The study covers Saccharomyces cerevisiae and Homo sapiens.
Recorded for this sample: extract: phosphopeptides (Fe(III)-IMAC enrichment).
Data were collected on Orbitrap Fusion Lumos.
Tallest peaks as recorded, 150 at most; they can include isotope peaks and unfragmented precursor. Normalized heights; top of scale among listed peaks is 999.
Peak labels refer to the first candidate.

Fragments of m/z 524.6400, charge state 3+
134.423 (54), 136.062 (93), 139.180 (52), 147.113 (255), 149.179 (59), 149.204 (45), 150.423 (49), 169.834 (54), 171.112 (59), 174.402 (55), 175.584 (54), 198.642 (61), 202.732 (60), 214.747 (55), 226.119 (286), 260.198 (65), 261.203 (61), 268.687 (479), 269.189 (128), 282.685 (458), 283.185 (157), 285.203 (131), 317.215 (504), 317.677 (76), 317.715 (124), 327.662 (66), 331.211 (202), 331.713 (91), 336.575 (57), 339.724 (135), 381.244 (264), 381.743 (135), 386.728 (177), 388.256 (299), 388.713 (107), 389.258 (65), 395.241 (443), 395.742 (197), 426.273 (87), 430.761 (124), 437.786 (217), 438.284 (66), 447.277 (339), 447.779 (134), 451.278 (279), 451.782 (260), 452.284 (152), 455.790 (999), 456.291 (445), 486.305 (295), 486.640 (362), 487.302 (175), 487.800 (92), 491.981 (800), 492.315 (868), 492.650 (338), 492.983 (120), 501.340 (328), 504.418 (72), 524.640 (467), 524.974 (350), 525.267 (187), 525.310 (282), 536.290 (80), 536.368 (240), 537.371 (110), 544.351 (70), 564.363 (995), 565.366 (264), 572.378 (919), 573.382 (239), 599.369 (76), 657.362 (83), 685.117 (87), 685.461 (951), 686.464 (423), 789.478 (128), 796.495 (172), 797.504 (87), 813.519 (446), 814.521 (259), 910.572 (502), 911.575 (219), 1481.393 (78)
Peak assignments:
147.11 y(1)+
171.11 internal GL
226.12 internal PQ
260.20 y(2)+
282.69 b(5)-H3PO4++
283.19 b(5)-H3PO4++ 13C
285.20 b(2)+
317.22 y(3)+
331.21 b(6)-H3PO4++
331.71 b(6)-H3PO4++ 13C
388.26 y(4)+
389.26 y(4)+ 13C
395.24 b(7)-H3PO4++
395.74 b(7)-H3PO4++ 13C
426.27 internal QLAL
447.28 y(9)-NH3++
447.78 y(9)-NH3++ 13C
451.28 b(4)-H3PO4+
452.28 internal LPQL
455.79 y(9)++
456.29 y(9)++ 13C
487.30 b(9)-H3PO4++
487.80 b(9)-H3PO4++ 13C
491.98 precursor-H3PO4+++
492.32 precursor-H3PO4+++ 13C
492.65 precursor-H3PO4+++ 13C2
492.98 precursor-H3PO4+++ 13C3
501.34 y(5)+
524.64 precursor+++
524.97 precursor+++ 13C
525.31 precursor+++ 13C2
536.29 b(9)++
564.36 b(5)-H3PO4+
565.37 b(5)-H3PO4+ 13C
572.38 y(6)+
573.38 y(6)+ 13C
685.46 y(7)+
686.46 y(7)+ 13C
789.48 b(7)-H3PO4+
796.50 y(8)-NH3+
797.50 y(8)-NH3+ 13C
813.52 y(8)+
814.52 y(8)+ 13C
910.57 y(9)+
911.58 y(9)+ 13C
Leading candidate: RKPS(ph)LPQLALAGLK [confident, 99%]
Monoisotopic mass: 1570.8960 Da
Intensity explained: 76%
Observed mass: 1570.898 Da